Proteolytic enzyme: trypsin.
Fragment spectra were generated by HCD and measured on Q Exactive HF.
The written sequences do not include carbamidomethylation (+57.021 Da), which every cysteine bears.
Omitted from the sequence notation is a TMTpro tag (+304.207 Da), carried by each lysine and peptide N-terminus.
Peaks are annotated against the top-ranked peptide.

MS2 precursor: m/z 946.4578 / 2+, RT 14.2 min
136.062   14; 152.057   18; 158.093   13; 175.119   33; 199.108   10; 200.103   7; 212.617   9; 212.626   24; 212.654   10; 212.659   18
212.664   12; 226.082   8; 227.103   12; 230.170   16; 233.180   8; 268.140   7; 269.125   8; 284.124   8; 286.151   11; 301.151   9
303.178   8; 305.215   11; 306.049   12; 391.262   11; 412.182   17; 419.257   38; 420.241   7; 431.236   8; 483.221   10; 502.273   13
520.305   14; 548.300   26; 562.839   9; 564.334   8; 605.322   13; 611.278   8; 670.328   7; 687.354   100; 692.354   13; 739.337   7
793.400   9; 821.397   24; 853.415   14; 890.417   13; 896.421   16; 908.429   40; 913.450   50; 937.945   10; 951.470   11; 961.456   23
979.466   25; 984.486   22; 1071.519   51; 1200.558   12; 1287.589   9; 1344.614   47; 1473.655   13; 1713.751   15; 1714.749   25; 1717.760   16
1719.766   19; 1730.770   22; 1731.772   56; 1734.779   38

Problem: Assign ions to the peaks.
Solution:
175.119: y1+ +R
303.178: y2+ +Q
431.236: y3+ +Q
502.273: y4+ +A
687.354: y6+ +GQ
913.450: y8+ +PE
984.486: y9+ +A
1071.519: y10+ +S
1200.558: y11+ +E
1287.589: y12+ +S
1344.614: y13+ +G
1473.655: y14+ +E
419.257: b1+ +N
548.300: b2+ +E
605.322: b3+ +G
692.354: b4+ +S
821.397: b5+ +E
908.429: b6+ +S
979.466: b7+ +A
158.093: y1-NH3+
286.151: y2-NH3+
670.328: y6-NH3+
896.421: y8-NH3+
890.417: b6-H2O+
961.456: b7-H2O+
391.262: a1+
520.305: a2+
793.400: a5+
951.470: a7+
937.945: p-NH3++
199.108: int PE-CO
200.103: int QA
227.103: int PE
284.124: int PEG
412.182: int PEGQ
483.221: int PEGQA
611.278: int PEGQAQ
305.215: whole tag

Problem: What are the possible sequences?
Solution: NEGSESAPEGQAQQR (99%)